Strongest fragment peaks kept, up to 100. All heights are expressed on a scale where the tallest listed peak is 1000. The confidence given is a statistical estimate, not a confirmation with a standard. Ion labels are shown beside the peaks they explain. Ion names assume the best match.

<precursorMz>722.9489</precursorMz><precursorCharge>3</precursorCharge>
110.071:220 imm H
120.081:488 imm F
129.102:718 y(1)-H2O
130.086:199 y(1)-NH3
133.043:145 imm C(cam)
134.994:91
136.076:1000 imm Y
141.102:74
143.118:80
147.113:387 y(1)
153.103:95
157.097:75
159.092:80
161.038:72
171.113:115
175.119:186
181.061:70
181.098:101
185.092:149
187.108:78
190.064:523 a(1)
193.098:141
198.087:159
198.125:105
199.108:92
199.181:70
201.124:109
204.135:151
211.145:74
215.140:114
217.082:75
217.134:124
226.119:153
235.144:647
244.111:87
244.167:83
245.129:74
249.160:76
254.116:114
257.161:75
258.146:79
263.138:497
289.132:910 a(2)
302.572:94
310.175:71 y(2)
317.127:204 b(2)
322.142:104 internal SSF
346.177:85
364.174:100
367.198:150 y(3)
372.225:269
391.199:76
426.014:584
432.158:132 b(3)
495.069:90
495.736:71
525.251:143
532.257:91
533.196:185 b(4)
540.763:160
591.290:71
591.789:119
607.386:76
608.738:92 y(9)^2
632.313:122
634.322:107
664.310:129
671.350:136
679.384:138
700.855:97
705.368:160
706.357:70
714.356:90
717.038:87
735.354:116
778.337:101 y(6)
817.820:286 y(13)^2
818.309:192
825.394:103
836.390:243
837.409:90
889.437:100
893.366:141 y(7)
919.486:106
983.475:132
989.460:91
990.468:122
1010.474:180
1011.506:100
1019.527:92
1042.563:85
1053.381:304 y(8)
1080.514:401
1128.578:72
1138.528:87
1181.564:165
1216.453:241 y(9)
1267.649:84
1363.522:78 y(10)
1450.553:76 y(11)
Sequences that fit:
* [Carbamidomethyl]-C[Carbamidomethyl]VDTPSSFYC[Carbamidomethyl]DC[Carbamidomethyl]NHGYK	70%

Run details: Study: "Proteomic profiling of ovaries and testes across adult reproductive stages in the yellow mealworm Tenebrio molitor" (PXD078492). This sample is of Tenebrio molitor origin. Conditions of this sample: material: ovary; time: 1 days post-eclosion. The enzyme used for digestion was trypsin. Fragment spectra were generated by HCD and measured on Q Exactive HF.